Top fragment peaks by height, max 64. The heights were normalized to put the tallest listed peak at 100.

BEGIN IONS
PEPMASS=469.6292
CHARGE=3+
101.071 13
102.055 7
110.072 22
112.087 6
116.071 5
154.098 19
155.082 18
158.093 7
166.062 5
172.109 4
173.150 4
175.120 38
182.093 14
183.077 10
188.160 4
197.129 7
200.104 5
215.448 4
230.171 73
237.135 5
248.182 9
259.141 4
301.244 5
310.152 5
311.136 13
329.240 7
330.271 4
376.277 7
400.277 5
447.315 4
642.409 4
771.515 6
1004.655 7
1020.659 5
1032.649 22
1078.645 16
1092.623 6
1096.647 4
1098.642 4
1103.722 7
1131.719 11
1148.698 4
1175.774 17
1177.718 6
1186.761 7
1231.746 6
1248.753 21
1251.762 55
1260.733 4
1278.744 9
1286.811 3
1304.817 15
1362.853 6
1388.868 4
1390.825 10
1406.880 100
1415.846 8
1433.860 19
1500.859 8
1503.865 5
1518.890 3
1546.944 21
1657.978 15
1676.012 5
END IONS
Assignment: (tmt)-VATSSK(tmt)VTR, highly likely, 90%
PTMs: a TMT 6/10/11-plex tag on the N-terminus and a TMT 6/10/11-plex tag on K6
Chemical formula: C55[13C]8H113N15[15N]2O18
Explained intensity: 40%
Cleavages seen: 5 of 8
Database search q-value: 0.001
Protein: Coiled-coil domain-containing protein 124 (CCDC124, Q96CT7)
Location: 89-97
Species: Homo sapiens
Observed mass: 1405.866 Da
Residues whose order the peaks leave open: T3-K6
Assigned peaks: {"1406.880": "precursor", "230.171": "cleaved tag", "175.120": "y1", "1032.649": "b6", "1078.645": "y8", "1131.719": "b7", "158.093": "y1-NH3", "1103.722": "a7", "329.240": "b1", "1004.655": "a6", "112.087": "imm(R-NH3)", "301.244": "a1", "400.277": "b2", "259.141": "y2-NH3"}

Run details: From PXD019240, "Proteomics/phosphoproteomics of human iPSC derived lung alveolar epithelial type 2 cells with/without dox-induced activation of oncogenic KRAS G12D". Sample species: Homo sapiens. Conditions of this sample: strain: iPSC line with NKX2-1 GFP and SFTPC tdTomato reporters; material: iPSC-derived alveolar epithelial type 2 cells; genotype: doxycycline-inducible KRAS G12D in AAVS1; extract: whole proteome; tmt mix: doxycycline vs vehicle. Digestion was done with trypsin. Acquired on Q Exactive HF-X. Multiply charged fragments may be listed at their singly charged m/z, since the data were charge-deconvoluted.